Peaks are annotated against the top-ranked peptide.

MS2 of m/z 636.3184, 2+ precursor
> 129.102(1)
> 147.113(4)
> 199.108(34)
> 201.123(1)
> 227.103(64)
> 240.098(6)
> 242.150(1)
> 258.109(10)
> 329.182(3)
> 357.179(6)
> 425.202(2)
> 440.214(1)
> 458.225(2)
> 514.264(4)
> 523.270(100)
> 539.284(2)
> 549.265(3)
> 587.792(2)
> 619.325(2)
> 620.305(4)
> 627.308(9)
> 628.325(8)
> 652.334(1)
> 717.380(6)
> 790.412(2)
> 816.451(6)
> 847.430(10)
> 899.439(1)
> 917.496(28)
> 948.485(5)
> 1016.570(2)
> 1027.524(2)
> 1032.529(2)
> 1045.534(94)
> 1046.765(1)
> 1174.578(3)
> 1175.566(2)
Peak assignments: 523.270 is y10++ | 1045.534 is y10 | 227.103 is b2 | 199.108 is a2 | 847.430 is y8 | 627.308 is parent-H2O++ | 948.485 is y9 | 514.264 is y10-H2O++ | 620.305 is y5 | 147.113 is y1 | 1174.578 is y11 | 549.265 is y4 | 329.182 is internal TGGL | 587.792 is y11++ | 1027.524 is y10-H2O | 425.202 is b4 | 790.412 is y7 | 129.102 is y1-H2O | 652.334 is b7 | 242.150 is internal GLA
Candidates, best first: {"PEPTGGLASWEK": "99%"}
PTMs: none; Error: +2.3 ppm; Matched intensity: 80%; Protein's organism: Homo sapiens

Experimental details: Source species: Homo sapiens. How were the ions fragmented? By HCD.